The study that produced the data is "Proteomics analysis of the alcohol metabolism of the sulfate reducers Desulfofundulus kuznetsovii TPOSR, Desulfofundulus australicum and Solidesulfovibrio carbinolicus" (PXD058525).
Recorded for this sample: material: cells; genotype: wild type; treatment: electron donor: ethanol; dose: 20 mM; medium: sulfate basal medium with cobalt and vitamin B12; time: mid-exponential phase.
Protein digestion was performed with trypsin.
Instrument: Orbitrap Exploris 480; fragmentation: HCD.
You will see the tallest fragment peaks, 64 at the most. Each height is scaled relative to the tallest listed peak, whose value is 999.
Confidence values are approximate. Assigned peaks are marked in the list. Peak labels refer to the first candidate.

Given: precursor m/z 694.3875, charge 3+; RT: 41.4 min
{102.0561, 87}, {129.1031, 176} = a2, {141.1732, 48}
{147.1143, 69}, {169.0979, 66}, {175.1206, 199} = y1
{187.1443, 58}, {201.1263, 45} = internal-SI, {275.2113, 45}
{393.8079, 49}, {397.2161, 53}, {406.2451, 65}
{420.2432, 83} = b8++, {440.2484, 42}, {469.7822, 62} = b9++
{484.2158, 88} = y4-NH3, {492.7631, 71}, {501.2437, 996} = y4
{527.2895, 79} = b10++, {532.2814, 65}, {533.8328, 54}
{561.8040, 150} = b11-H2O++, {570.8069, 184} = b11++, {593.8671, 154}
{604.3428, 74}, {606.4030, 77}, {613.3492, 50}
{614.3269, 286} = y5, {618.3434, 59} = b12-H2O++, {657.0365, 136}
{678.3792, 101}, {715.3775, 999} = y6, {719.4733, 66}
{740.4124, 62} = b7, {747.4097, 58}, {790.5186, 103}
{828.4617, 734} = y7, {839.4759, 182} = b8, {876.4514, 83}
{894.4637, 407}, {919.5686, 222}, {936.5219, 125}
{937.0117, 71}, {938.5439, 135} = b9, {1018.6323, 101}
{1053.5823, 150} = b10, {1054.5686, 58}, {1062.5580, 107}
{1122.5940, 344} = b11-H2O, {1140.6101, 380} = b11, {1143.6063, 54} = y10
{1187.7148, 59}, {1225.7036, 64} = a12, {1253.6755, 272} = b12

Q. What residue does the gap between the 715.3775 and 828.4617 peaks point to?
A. The gap equals 113.0842 and corresponds to leucine or isoleucine (L/I), which has a residue mass of 113.0841.

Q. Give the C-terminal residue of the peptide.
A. It is arginine (R).

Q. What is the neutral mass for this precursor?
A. Neutral mass = 3 × (m/z − 1.00728) = 2080.141 Da.

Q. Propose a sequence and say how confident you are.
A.
- GVQALRDVVDSIITIPNDR [secure, 99%]

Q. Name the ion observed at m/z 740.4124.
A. It is b7 at m/z 740.4124: the first 7 residues (GVQALRD), charge 1+.

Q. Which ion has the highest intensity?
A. Assignment for m/z 715.3775: y6, i.e. the last 6 residues (TIPNDR), charge 1+.